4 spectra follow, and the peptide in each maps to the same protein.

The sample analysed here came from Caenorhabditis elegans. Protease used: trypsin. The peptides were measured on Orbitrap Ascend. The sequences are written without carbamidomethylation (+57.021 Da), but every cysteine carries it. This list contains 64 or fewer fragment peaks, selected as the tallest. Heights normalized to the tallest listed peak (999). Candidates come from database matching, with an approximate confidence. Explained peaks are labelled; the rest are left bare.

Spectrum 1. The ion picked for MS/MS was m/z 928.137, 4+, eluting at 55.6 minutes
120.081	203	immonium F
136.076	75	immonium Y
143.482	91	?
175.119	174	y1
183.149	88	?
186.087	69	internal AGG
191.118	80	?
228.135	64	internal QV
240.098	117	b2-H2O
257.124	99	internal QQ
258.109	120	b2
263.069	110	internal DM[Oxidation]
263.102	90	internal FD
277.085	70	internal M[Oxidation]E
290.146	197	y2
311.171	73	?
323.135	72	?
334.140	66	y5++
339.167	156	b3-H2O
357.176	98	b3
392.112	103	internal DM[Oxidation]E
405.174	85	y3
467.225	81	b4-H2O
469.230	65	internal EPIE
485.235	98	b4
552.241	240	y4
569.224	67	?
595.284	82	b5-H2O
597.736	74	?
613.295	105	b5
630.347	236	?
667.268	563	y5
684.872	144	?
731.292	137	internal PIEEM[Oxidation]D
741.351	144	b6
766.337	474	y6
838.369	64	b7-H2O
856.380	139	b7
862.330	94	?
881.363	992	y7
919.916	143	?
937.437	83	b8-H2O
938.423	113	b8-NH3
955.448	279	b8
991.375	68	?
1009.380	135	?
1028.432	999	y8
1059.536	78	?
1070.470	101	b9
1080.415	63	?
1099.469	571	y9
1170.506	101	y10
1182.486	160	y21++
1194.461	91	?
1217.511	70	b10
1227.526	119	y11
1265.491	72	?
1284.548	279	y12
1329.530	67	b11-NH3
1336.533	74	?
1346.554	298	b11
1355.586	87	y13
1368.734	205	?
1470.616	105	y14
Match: EQVQQQDVDM[Oxidation]EPIEEM[Oxidation]DYDAGGAAFDVDFDDR
Confidence: 90%

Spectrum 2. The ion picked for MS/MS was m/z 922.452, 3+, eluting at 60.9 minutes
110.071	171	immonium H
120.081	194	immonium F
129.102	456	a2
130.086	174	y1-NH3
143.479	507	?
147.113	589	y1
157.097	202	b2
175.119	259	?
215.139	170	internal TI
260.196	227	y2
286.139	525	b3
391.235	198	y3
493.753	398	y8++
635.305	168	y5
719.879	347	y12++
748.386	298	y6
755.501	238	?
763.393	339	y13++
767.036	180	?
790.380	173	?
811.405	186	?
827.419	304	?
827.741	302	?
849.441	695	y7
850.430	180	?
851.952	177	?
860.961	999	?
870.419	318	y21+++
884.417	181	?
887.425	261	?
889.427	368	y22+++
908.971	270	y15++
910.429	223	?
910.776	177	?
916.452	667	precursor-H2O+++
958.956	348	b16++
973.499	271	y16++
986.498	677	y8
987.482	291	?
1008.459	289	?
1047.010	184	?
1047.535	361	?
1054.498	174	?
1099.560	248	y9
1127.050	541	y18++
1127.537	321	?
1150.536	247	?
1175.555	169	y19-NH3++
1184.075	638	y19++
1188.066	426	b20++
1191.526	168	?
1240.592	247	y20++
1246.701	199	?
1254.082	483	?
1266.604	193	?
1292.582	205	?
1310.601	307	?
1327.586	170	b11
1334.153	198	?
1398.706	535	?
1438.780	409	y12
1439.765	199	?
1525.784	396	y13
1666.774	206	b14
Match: VGELNCFEYKSPLEIHTIEDMIK
Confidence: 99%

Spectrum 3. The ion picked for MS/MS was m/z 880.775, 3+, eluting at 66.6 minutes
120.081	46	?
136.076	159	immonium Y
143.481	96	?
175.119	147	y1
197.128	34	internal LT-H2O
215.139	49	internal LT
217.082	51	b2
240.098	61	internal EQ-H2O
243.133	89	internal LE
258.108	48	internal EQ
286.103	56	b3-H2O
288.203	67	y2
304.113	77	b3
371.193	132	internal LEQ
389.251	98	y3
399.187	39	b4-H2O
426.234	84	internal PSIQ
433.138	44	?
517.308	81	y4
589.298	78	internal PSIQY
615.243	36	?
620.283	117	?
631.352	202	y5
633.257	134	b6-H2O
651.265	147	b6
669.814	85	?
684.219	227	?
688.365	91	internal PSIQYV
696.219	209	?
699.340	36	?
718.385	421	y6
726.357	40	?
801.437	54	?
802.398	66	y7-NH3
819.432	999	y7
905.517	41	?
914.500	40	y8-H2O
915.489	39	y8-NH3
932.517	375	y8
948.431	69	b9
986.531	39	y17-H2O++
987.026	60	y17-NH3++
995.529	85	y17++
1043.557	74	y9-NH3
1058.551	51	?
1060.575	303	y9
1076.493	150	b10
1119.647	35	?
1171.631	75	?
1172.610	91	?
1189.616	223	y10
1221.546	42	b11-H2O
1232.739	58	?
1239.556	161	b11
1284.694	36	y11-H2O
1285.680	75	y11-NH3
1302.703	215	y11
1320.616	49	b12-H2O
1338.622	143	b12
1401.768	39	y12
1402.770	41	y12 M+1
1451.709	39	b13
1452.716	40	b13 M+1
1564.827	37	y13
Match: TDSLSM[Oxidation]PSIQYVLEQLTSNQTLR
Confidence: 99%

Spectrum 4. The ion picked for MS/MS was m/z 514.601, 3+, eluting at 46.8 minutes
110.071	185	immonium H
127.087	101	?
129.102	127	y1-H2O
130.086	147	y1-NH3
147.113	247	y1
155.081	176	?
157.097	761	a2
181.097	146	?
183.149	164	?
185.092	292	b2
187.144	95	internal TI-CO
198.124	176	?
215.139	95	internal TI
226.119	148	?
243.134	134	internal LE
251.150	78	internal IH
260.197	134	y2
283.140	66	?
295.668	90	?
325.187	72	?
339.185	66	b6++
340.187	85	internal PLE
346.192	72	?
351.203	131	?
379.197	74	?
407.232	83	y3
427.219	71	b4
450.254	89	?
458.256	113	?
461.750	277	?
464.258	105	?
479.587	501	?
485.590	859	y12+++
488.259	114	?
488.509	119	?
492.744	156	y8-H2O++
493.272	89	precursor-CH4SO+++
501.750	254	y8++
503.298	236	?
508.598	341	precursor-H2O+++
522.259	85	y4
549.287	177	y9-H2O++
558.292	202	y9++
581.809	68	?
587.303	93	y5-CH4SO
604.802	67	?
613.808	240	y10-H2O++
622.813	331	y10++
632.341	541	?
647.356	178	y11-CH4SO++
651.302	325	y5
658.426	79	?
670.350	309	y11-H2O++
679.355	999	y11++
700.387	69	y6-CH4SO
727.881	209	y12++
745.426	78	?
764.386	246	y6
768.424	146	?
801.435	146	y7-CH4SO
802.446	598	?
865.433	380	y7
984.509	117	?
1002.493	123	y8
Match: SPLEIHTIEDM[Oxidation]IK
Confidence: 99%

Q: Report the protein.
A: Condensin complex subunit dpy-26 (dpy-26, G5EGE9).

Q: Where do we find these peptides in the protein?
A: VGELNCFEYKSPLEIHTIEDMIK (67-89), SPLEIHTIEDMIK (77-89), EQVQQQDVDMEPIEEMDYDAGGAAFDVDFDDR (633-664), TDSLSMPSIQYVLEQLTSNQTLR (1018-1040).

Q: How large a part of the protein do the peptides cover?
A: Coverage: 78 of 1263 residues, 6%.